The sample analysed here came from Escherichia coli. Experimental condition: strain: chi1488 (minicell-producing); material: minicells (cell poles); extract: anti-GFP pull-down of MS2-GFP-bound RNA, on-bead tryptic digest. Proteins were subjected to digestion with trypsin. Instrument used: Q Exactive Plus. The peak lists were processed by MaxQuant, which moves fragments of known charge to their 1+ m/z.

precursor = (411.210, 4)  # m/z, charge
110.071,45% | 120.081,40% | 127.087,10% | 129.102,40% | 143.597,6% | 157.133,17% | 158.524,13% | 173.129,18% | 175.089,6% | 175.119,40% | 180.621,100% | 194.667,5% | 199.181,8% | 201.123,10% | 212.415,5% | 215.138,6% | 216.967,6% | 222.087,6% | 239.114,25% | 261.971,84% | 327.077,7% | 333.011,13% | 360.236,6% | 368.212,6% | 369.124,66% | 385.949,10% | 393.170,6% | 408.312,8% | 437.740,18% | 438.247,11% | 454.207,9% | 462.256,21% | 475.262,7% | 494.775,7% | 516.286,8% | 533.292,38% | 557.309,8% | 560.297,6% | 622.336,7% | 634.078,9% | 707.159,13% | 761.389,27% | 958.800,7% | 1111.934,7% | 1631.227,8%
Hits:
#1 THAMTDHIIFDGKR	90%
Cleavages seen: 7 of 13; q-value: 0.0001; Source protein: Oxygen-dependent choline dehydrogenase (betA, P17444); Position in protein: 218-231; Species: Escherichia coli; Residues whose order the peaks leave open: A3-I8, G12-K13
Peak annotations: {"110.071": "H immonium", "120.081": "F immonium", "143.597": "y(2)-NH3^2", "175.119": "y(1)", "180.621": "y(3)^2", "239.114": "b(2)", "360.236": "y(3)", "368.212": "y(6)^2", "385.949": "y(13)^4", "454.207": "b(8)^2", "475.262": "y(4)", "622.336": "y(5)"}